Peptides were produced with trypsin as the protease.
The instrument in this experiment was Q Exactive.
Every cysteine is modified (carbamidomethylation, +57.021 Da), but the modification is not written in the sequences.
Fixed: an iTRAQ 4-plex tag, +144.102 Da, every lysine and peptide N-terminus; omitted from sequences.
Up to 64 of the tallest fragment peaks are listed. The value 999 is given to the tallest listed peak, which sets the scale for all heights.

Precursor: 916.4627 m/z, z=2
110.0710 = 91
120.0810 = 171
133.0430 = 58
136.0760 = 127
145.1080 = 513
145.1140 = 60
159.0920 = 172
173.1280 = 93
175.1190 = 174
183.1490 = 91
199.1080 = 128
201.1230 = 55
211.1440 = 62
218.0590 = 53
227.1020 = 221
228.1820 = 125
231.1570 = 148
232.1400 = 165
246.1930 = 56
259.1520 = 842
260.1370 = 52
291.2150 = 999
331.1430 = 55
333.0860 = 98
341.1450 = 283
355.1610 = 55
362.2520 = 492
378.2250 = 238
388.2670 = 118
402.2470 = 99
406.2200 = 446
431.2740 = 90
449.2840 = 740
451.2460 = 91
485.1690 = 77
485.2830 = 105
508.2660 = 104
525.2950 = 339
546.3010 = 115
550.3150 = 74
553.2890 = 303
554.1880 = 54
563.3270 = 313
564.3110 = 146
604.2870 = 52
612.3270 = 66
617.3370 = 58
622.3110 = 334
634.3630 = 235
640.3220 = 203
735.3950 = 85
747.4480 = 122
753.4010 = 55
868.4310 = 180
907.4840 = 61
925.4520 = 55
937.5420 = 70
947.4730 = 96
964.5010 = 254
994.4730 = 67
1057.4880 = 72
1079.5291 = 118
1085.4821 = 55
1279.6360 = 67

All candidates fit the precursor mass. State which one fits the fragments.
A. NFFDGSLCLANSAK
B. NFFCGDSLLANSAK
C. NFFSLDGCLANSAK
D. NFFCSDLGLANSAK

NFFSLDGCLANSAK, option C.

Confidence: confident
Fragment matches: 291.2150 y1, 259.1520 b1, 449.2840 y3, 145.1080 tag ion, 362.2520 y2, 406.2200 b2, 525.2950 a3, 622.3110 b4-H2O, 563.3270 y4, 553.2890 b3, 964.5010 y8, 378.2250 a2, 634.3630 y5, 640.3220 b4, 868.4310 b6, 120.0810 imm(F), 231.1570 a1, 747.4480 y6, 1079.5291 y9, 546.3010 y4-NH3, 333.0860 int. DGC, 947.4730 y8-NH3, 173.1280 int. SL-CO, 431.2740 y3-H2O, 735.3950 b5-H2O, 1057.4880 a8, 1279.6360 y11, 612.3270 a4, 907.4840 y7, 617.3370 y5-NH3, 133.0430 imm(C(cam)), 925.4520 b7, 753.4010 b5, 201.1230 int. SL, 331.1430 int. GCL, 1085.4821 b8, 218.0590 int. GC